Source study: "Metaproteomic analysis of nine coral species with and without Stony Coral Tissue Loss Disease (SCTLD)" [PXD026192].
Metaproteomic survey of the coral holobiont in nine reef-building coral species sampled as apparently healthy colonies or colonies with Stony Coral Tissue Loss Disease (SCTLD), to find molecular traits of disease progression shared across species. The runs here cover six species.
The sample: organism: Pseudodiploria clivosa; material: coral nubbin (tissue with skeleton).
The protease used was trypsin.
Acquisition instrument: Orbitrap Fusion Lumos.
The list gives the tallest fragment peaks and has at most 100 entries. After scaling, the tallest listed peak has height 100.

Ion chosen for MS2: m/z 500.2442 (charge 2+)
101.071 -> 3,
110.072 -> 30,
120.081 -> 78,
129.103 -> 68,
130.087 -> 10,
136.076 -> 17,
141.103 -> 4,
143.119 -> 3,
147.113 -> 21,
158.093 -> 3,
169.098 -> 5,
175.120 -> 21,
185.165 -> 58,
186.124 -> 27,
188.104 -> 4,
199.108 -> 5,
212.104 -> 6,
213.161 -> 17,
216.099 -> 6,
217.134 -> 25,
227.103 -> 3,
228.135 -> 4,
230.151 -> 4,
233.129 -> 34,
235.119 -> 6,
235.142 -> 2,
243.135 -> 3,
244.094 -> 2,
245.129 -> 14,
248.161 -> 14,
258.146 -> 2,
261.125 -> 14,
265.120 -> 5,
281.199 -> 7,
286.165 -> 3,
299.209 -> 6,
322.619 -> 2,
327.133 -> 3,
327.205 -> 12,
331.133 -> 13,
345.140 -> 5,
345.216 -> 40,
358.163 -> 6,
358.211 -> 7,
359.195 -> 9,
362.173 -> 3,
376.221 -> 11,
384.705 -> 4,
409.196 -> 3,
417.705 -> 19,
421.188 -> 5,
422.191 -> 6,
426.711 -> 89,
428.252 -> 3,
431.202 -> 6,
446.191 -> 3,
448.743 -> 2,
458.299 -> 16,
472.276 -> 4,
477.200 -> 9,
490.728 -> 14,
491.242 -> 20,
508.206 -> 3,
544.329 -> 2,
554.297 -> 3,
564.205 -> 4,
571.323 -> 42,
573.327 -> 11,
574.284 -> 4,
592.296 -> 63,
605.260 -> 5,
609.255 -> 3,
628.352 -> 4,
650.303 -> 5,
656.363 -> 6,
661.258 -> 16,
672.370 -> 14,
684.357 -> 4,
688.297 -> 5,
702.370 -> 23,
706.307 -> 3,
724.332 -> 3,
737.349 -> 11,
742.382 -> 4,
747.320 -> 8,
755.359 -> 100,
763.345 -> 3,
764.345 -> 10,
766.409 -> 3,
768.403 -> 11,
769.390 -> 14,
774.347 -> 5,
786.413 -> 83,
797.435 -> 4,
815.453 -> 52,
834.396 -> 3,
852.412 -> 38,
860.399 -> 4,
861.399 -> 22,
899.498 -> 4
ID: FPYTN(deam)QTK
Estimated probability: 0.99
Modified residues: deamidation on N5
Elemental formula: C46H66N10O15
Calculated mass: 998.4709 Da
Explained intensity: 46%
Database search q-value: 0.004
Matched peaks:
147.113	y1
248.161	y2
376.221	y3
491.242	y4
592.296	y5
755.359	y6
852.412	y7
426.711	y7²⁺
245.129	b2
129.103	y1-H2O
130.087	y1-NH3
230.151	y2-H2O
358.211	y3-H2O
359.195	y3-NH3
574.284	y5-H2O
737.349	y6-H2O
834.396	y7-H2O
417.705	y7-H2O²⁺
217.134	a2
327.133	internal-TN(deam)Q-H2O
345.140	internal-TN(deam)Q
362.173	internal-PYT
446.191	internal-TN(deam)QT
477.200	internal-PYTN(deam)
508.206	internal-YTN(deam)Q
605.260	internal-PYTN(deam)Q
706.307	internal-PYTN(deam)QT
101.071	Imm-Q
120.081	Imm-F
136.076	Imm-Y